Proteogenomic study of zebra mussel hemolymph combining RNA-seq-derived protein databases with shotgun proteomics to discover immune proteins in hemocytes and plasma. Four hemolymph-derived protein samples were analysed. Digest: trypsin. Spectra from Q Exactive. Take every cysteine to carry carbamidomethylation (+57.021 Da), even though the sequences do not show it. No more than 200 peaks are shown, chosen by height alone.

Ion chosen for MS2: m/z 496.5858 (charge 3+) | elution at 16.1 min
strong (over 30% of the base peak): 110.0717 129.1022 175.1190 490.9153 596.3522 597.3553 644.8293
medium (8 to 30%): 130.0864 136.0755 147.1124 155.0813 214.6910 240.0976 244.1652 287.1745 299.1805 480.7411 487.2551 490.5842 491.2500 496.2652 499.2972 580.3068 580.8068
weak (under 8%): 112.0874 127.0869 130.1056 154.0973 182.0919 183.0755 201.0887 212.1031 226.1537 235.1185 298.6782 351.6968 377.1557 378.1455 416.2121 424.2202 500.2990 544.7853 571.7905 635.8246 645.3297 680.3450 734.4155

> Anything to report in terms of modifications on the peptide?
Negative.

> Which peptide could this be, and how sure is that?
#1 QAEAKEEEERLR (99%)

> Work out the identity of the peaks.
| m/z | ion |
|---|---|
| 112.0874 | R-NH3 immonium |
| 175.1190 | y1 |
| 182.0919 | b2-H2O |
| 183.0755 | b2-NH3 |
| 287.1745 | y4++ |
| 351.6968 | y5++ |
| 416.2121 | y6++ |
| 480.7411 | y7++ |
| 490.5842 | p-H2O+++ |
| 490.9153 | p-NH3+++ |
| 491.2500 | p-NH3+++ iso1 |
| 544.7853 | y8++ |
| 571.7905 | y9-NH3++ |
| 580.3068 | y9++ |
| 580.8068 | y9++ iso1 |
| 635.8246 | y10-H2O++ |
| 644.8293 | y10++ |
| 645.3297 | y10++ iso1 |
| 680.3450 | y11++ |

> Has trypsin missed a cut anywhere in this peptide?
The peptide has 2, after K5 and R10.

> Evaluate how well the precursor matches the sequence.
The deviation from the calculated m/z of 496.5865 is -1.4 ppm.

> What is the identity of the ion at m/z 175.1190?
m/z 175.1190 corresponds to y1, i.e. the last residue (R), charge 1+.